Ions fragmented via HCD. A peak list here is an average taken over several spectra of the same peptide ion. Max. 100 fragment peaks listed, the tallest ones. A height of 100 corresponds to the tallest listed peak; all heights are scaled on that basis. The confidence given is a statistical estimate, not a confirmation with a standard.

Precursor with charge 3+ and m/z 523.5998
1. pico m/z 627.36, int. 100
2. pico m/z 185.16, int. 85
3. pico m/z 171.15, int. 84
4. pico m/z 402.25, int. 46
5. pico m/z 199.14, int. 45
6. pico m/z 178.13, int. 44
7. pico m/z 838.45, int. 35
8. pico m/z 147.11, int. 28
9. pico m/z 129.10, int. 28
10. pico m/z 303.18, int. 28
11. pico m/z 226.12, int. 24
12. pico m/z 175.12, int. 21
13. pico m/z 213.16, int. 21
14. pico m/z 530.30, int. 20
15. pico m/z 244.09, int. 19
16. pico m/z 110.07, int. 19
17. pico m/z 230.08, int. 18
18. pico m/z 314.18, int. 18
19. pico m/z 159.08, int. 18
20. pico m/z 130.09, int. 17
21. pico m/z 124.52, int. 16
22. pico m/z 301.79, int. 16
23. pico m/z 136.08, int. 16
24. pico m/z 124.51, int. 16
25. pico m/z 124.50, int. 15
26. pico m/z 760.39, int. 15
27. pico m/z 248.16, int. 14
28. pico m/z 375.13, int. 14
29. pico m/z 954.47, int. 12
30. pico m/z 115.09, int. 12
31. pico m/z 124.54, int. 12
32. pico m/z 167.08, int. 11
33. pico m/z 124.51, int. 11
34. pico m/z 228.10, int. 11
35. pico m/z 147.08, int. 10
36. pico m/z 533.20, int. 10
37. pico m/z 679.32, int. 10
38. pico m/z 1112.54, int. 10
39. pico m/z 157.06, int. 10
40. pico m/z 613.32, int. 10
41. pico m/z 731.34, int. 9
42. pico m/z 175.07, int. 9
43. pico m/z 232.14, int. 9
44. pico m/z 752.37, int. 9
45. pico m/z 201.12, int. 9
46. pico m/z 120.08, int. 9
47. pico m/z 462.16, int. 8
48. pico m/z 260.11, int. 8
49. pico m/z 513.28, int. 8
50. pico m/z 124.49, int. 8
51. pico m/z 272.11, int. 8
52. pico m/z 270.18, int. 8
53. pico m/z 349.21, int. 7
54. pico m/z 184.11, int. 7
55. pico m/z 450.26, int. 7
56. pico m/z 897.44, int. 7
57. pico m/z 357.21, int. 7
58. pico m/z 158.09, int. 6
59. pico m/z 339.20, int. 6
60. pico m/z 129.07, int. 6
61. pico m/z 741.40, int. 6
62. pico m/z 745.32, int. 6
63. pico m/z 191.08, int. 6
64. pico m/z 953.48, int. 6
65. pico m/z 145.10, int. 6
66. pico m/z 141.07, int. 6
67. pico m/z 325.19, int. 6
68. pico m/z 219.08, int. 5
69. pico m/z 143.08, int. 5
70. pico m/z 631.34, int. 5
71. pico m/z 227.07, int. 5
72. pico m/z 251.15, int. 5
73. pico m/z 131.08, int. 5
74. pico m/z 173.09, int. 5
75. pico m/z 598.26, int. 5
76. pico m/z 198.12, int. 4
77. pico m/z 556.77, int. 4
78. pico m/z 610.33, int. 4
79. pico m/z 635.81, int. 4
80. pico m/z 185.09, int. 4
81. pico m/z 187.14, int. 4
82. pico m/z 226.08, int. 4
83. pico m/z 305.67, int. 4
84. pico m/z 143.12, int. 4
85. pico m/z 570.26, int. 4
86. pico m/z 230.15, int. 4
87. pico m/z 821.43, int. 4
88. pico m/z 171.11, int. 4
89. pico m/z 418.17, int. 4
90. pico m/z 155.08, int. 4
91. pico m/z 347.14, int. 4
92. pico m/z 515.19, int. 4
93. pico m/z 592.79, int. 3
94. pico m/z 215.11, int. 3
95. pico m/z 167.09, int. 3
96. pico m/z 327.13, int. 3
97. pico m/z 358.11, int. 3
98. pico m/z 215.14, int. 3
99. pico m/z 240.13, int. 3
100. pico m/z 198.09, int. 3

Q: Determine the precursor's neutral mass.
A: Neutral mass: 1567.778 Da; formula: (m/z − 1.00728) × 3.

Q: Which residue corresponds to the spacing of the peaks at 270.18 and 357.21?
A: Gap: 87.03 | Match: serine (S) | Residue mass: 87.03

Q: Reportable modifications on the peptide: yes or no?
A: No, none.

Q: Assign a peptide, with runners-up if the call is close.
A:
#1 VVASMQDPNPQVAGR | 0.99

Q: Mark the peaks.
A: y1-NH3 158.09 | a2 171.15 | y1 175.12 | b2 199.14 | y2-NH3 215.11 | y2 232.14 | b3 270.18 | y3 303.18 | y6-NH3(2+) 305.67 | y6(2+) 314.18 | internal PQV 325.19 | internal DPN 327.13 | b4-H2O 339.20 | internal SMQ 347.14 | b4 357.21 | internal MQD 375.13 | y4 402.25 | internal ASMQ 418.17 | internal SMQD 462.16 | y5-NH3 513.28 | y5 530.30 | y6-NH3 610.33 | y6 627.36 | b7 731.34 | y7 741.40 | y8-NH3 821.43 | y8 838.45 | y9 953.48

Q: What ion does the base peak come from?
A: That's y6 at m/z 627.36, in other words the last 6 residues (PQVAGR), charge 1+.

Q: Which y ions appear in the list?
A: y1, y2, y3, y4, y5, y6, y7, y8 and y9.